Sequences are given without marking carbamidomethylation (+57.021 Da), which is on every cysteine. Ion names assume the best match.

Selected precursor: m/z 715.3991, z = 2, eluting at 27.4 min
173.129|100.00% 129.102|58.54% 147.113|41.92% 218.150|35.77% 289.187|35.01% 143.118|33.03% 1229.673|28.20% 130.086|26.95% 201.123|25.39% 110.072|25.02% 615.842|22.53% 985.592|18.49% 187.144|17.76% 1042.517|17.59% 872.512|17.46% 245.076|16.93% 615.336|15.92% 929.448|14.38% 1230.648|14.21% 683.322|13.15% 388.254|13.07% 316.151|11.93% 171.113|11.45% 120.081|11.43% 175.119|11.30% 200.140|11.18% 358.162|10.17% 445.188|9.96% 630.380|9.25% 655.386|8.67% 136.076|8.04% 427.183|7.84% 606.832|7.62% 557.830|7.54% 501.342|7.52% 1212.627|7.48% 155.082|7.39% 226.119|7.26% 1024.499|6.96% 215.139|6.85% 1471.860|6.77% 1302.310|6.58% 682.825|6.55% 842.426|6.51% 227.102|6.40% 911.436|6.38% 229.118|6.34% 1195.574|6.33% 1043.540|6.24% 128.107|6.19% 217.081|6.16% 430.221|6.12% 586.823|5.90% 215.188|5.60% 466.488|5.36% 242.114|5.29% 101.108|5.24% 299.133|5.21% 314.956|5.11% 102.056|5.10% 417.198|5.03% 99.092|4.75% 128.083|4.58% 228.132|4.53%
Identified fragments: 101.108 (immonium K), 102.056 (immonium E), 129.102 (y1-H2O), 130.086 (y1-NH3), 143.118 (int(VA-CO)), 147.113 (y1), 171.113 (int(VA)), 173.129 (a2), 200.140 (y2-H2O), 201.123 (b2), 217.081 (int(DE-CO)), 218.150 (y2), 228.132 (int(LN)), 229.118 (int(ID)), 245.076 (int(DE)), 289.187 (y3), 316.151 (b3), 358.162 (int(IDE)), 388.254 (y4), 417.198 (a4), 427.183 (b4-H2O), 445.188 (b4), 501.342 (y5), 557.830 (y10 2+), 606.832 (b11 2+), 615.336 (y11 2+), 615.842 (y11 2+ M+1), 630.380 (y6), 872.512 (y8), 911.436 (b8-H2O), 929.448 (b8), 985.592 (y9), 1212.627 (b11), 1229.673 (y11)
Proposed peptide: SIDELNKELVAAK
Chance of being right: 0.99
Modifications: none | Chemical formula: C62H108N16O22 | Precursor error: +0.9 ppm | Cleavages seen: 10 of 12 | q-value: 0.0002 | Protein match: Large ribosomal subunit protein uL29 (rpmC, B0MGU5) | Protein positions: 14-26 | Precursor neutral mass: 1428.784 Da

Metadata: The study covers Anaerostipes caccae and Pseudoramibacter alactolyticus. The digestion used trypsin. How were the spectra acquired? On Q Exactive, using HCD.